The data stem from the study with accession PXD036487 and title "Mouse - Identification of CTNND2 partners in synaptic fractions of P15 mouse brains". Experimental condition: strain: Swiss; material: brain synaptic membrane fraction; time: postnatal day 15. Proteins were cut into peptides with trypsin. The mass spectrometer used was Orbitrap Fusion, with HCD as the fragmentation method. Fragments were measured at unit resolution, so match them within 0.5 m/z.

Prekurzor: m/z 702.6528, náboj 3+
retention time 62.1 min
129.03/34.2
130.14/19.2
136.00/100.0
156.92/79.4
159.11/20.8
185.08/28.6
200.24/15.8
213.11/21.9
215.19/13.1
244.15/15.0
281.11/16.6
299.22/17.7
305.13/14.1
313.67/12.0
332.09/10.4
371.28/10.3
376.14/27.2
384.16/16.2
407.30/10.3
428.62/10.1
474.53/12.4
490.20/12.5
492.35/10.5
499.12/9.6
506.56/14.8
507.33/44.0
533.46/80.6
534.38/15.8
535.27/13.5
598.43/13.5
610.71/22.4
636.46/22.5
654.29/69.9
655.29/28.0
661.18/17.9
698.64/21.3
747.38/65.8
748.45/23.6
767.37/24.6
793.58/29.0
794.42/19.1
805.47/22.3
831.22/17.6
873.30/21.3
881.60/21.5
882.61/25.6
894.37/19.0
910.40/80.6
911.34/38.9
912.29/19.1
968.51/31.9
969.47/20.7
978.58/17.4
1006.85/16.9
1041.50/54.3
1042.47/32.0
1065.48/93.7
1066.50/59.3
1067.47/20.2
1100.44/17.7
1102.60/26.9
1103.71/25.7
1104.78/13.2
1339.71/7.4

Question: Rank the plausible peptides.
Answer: KENYPDYMPSNIFSDSAK, probability 99%

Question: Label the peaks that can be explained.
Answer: 305.13 [y3], 507.33 [y5], 654.29 [y6], 767.37 [y7], 881.60 [y8], 968.51 [y9], 1065.48 [y10], 533.46 [y10^2], 747.38 [b6], 910.40 [b7], 1041.50 [b8], 1339.71 [b11], 129.03 [y1-H2O], 200.24 [y2-H2O], 490.20 [y5-NH3], 136.00 [imm. Y], 655.29 [y6 13C], 748.45 [b6 13C], 911.34 [b7 13C], 969.47 [y9 13C], 1042.47 [b8 13C], 1066.50 [y10 13C]

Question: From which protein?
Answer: Vacuolar protein sorting 13D (Vps13d, B1ART2), residues 3152 to 3169.

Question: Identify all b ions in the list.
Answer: b6, b7, b8 and b11.

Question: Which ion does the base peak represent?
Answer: Identity of m/z 136.00: imm. Y - the immonium ion of tyrosine.

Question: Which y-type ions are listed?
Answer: y3, y5, y6, y7, y8, y9 and y10.